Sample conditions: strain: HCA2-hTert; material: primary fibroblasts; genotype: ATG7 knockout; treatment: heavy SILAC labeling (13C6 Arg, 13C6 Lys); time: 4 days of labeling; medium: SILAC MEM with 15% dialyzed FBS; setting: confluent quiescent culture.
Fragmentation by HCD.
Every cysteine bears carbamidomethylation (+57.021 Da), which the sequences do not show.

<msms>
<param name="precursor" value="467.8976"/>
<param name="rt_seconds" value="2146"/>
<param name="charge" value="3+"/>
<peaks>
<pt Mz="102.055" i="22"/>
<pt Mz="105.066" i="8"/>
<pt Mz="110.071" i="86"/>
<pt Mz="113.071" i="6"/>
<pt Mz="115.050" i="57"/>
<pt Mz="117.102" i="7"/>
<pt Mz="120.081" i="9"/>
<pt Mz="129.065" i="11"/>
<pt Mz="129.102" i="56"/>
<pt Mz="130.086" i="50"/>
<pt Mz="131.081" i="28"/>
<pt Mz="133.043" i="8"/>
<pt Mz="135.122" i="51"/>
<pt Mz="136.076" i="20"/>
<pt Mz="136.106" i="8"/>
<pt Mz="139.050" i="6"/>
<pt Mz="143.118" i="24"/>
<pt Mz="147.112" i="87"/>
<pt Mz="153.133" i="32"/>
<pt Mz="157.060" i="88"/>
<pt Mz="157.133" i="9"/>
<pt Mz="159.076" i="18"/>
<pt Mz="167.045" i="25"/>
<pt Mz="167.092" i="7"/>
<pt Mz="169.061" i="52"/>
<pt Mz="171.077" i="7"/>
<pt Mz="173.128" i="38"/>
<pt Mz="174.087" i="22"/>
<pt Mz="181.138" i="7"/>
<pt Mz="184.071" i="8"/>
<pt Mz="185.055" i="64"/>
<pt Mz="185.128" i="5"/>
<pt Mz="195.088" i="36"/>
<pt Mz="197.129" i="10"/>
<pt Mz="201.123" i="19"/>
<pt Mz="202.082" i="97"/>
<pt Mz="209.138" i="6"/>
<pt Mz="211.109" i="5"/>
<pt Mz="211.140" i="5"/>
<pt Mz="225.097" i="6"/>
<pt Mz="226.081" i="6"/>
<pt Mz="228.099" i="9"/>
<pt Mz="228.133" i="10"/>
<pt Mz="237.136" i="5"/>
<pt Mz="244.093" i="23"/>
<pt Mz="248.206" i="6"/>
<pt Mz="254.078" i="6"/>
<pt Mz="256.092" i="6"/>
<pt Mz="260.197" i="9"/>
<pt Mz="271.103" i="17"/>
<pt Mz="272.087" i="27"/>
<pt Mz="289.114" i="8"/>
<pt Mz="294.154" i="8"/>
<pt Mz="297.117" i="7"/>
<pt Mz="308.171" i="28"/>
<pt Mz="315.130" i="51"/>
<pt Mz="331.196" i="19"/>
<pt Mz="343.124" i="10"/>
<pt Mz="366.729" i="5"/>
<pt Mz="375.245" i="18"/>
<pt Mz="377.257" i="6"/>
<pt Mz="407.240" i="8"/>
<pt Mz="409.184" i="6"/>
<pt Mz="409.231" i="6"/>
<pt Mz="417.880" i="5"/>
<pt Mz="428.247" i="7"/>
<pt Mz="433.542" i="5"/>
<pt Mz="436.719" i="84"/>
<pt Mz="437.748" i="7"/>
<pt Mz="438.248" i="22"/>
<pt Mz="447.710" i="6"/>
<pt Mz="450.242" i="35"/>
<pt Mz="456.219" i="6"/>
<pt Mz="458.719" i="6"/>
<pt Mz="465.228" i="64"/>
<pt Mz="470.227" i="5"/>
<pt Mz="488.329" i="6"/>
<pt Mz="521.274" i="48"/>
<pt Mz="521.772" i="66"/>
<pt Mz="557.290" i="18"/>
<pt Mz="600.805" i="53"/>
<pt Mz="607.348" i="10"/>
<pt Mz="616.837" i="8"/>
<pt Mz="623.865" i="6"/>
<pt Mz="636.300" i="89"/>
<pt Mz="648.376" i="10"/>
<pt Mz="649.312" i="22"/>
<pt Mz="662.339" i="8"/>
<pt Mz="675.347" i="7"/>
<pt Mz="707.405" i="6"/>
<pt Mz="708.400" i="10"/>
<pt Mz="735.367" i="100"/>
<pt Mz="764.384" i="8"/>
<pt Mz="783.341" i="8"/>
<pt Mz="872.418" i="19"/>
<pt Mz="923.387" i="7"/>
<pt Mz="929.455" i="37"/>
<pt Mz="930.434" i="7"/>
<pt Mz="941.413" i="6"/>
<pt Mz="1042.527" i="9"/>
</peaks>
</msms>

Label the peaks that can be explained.
147.112,y1 +K
260.197,y2 +I
521.274,y4 +CT
636.300,y5 +N[Deamidated]
735.367,y6 +V
436.719,y7++ +H
929.455,y8 +G
465.228,y8++
1042.527,y9 +L
521.772,y9++
557.290,y10++ +A
600.805,y11++ +S
202.082,b2 +SN
289.114,b3 +S
129.102,y1-H2O
130.086,y1-NH3
456.219,y8-H2O++
184.071,b2-H2O
185.055,b2-NH3
271.103,b3-H2O
272.087,b3-NH3
343.124,b4-NH3
174.087,a2
131.081,int(SA-CO)
157.133,int(AL-CO)
159.076,int(SA)
167.092,int(GH-CO)
185.128,int(AL)
195.088,int(GH)
209.138,int(HV-CO)
237.136,int(HV)
294.154,int(GHV)
308.171,int(LGH)
407.240,int(LGHV)
409.184,int(GHVN[Deamidated])
110.071,immonium H
133.043,immonium C(cam)

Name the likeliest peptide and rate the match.
SNSALGHVN[Deamidated]CTIK
How sure: 0.99

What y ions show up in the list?
y1, y2, y4, y5, y6, y7, y8, y9, y10 and y11.

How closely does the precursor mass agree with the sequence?
That is an error of -0.6 ppm, since the calculated m/z is 467.8979.

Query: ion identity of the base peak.
What appears at m/z 735.367 is y6, namely the last 6 residues (VNCTIK), charge 1+.